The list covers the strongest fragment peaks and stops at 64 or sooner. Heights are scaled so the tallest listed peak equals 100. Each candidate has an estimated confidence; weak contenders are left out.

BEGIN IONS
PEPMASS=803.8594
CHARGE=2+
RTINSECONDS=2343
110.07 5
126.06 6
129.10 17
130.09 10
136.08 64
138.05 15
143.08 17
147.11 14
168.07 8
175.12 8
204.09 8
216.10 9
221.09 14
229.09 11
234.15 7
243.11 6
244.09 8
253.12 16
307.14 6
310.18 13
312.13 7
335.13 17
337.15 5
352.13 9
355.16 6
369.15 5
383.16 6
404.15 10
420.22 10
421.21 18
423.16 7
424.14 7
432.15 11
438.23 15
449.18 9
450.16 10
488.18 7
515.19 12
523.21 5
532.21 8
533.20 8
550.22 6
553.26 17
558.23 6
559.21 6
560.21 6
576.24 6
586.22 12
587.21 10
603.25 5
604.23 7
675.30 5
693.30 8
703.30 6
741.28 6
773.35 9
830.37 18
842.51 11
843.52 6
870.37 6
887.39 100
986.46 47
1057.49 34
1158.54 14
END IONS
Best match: YGNNTAVGGGYDQYK (prob. 99%)
PTMs: none
Chemical formula: C70H99N19O25
Backbone bonds with an ion: 12 of 14
Precursor neutral mass: 1605.704 Da
Identified fragments:
mz,ion
147.11,y1
310.18,y2
438.23,y3
553.26,y4
773.35,y6
830.37,y7
887.39,y8
986.46,y9
1057.49,y10
1158.54,y11
221.09,b2
335.13,b3
449.18,b4
550.22,b5
129.10,y1-H2O
130.09,y1-NH3
420.22,y3-H2O
421.21,y3-NH3
870.37,y8-NH3
432.15,b4-NH3
532.21,b5-H2O
533.20,b5-NH3
603.25,b6-H2O
604.23,b6-NH3
703.30,b7-NH3
307.14,a3
216.10,NT internal
229.09,NN internal
244.09,DQ internal
136.08,Y immonium

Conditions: The biological material was derived from Drosophila melanogaster. Digestion of the proteins employed trypsin. Which instrument and fragmentation? Q Exactive and HCD.